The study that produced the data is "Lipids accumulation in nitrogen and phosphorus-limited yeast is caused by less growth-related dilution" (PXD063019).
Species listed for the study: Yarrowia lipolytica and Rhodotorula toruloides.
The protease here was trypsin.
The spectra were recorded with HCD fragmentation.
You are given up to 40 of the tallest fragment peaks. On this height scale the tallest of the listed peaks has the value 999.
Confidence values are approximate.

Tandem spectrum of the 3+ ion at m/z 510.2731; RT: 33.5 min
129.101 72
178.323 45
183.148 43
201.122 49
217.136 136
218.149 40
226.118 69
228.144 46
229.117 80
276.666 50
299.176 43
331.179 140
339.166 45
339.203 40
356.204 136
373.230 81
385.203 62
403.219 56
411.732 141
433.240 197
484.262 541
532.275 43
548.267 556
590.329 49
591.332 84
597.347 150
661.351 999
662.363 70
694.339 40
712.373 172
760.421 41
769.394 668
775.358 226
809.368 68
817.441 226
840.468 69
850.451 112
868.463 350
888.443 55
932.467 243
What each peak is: 129.101 y1-H2O, 201.122 y2-NH3, 218.149 y2, 228.144 b2, 229.117 internal LD, 299.176 b5(2+), 331.179 y6(2+), 356.204 b3, 385.203 b7(2+), 433.240 y4, 484.262 b4, 548.267 y5, 597.347 b5, 661.351 y6, 712.373 b6, 760.421 y7, 769.394 b7, 817.441 y8, 840.468 a8, 850.451 b8-H2O, 868.463 b8, 932.467 y9
Top candidate: RAQQLDGVIDSQAK
Estimated confidence: 0.99
Elemental formula: C63H109N21O23
Calculated monoisotopic mass: 1527.8005 Da
Precursor error: -2.0 ppm
Share of listed intensity explained: 79%
Measured neutral mass: 1527.797 Da
Order not shown by the fragments: R1-A2, S11-Q12, A13-K14